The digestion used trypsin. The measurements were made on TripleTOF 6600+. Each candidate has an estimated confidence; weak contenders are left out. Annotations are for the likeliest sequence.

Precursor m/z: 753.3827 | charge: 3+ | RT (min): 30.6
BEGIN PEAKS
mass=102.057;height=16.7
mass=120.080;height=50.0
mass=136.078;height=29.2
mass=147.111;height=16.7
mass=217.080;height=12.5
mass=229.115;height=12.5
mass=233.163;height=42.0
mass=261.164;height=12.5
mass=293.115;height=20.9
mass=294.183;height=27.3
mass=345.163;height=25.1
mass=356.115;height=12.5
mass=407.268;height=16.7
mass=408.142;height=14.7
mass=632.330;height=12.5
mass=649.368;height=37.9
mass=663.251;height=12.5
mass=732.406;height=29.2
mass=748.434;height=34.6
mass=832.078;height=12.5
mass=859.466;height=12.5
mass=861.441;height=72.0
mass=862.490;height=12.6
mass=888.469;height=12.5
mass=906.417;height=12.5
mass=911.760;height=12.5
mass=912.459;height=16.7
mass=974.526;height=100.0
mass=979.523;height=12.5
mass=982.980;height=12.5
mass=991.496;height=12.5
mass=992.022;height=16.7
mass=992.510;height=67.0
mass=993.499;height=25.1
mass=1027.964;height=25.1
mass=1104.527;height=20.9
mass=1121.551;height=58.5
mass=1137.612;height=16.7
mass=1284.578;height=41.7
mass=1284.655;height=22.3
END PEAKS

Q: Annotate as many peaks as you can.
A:
147.111: y1 +K
294.183: y2 +F
407.268: y3 +L
649.368: y5 +NQ
748.434: y6 +V
992.510: y8 +DE
1121.551: y9 +E
992.022: y16++
732.406: b7
861.441: b8 +E
974.526: b9 +I
1137.612: b10 +Y
982.980: b17++
632.330: y5-NH3
859.466: y7-H2O
1104.527: y9-NH3
293.115: YE internal
408.142: YED internal
120.080: immonium F
136.078: immonium Y

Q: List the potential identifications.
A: AGFSIKQEIYEDEVNQLFK
Match confidence: 99%